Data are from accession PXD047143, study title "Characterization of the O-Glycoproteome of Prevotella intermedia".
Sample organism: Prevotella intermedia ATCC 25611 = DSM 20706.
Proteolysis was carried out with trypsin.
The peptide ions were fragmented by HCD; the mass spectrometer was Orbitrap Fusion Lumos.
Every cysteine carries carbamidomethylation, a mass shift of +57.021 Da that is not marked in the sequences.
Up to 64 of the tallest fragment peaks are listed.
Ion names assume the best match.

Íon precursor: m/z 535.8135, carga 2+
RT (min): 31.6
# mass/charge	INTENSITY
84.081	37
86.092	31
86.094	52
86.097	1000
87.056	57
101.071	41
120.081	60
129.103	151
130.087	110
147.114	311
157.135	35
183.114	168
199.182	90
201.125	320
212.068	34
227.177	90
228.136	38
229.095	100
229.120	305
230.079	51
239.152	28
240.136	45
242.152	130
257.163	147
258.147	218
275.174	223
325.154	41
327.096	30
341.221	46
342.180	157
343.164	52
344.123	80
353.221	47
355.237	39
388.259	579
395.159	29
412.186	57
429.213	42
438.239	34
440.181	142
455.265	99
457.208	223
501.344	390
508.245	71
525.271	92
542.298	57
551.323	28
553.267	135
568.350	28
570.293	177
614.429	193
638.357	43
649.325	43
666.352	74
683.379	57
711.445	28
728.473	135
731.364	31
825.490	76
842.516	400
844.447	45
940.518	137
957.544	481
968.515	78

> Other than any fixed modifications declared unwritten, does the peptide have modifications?
No.

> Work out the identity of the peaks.
- y1 +K, 147.114
- y2 +Q, 275.174
- y3 +L, 388.259
- y4 +I, 501.344
- y5 +L, 614.429
- y6 +N, 728.473
- y7 +N, 842.516
- y8 +D, 957.544
- b2 +LD, 229.120
- b3 +N, 343.164
- b4 +N, 457.208
- b5 +L, 570.293
- b6 +I, 683.379
- y1-H2O, 129.103
- y1-NH3, 130.087
- y2-H2O, 257.163
- y2-NH3, 258.147
- y6-NH3, 711.445
- y7-NH3, 825.490
- y8-NH3, 940.518
- b3-H2O, 325.154
- b4-NH3, 440.181
- b5-NH3, 553.267
- b6-NH3, 666.352
- a2, 201.125
- a4, 429.213
- a5, 542.298
- int(LI-CO), 199.182
- int(LI), 227.177
- int(NL), 228.136
- int(NN), 229.095
- int(DN), 230.079
- int(LQ), 242.152
- int(NLI), 341.221
- int(NNL), 342.180
- int(DNN), 344.123
- int(ILQ), 355.237
- int(NNLI), 455.265
- imm(K-NH3), 84.081
- imm(L/I), 86.097
- imm(N), 87.056
- imm(Q), 101.071

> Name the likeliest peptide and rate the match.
{"LDNNLILQK": 0.99}

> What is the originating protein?
Acyl-[acyl-carrier-protein] thioesterase (CTM59_00865, A0A2M8TLC1), residues 170 to 178 (shared; other genes: 13).